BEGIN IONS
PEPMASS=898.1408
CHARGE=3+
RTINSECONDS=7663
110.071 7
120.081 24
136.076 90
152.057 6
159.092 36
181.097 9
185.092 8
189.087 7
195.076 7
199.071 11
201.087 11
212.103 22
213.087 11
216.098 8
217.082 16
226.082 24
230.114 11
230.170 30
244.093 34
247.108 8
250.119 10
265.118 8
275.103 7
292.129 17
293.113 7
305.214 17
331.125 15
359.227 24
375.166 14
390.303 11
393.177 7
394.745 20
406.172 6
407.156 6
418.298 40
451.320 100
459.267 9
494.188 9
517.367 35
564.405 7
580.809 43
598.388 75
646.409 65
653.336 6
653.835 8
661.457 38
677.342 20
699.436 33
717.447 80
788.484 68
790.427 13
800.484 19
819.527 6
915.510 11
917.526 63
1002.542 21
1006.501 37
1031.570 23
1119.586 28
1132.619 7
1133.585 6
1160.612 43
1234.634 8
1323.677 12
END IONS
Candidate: (+304.21)-QEDISEIWFEYEGTPLK(+304.21) [confident, 99%]
Elemental formula: C112[13C]14H188N22[15N]4O38
Calculated monoisotopic mass: 2691.3929 Da
Share of listed intensity explained: 28%
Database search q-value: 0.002
Taxon: Homo sapiens
Neutral mass: 2691.401 Da
Residues whose order the peaks leave open: Q1-D3, S5-E6, W8-E12, G13-T14
Ions assigned: y1 = 451.320; immonium Y = 136.076; y3 = 661.457; b6 = 1006.501; immonium W = 159.092; b7 = 1119.586; immonium F = 120.081; b3 = 677.342; tag ion = 305.214; b4 = 790.427; y2 = 564.405; y5 = 819.527

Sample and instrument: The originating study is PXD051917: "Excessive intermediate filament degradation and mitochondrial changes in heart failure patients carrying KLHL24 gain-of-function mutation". This one is from Homo sapiens. Peptides were generated by digestion with trypsin. Instrument used: Orbitrap Exploris 480. Fragmentation used: HCD.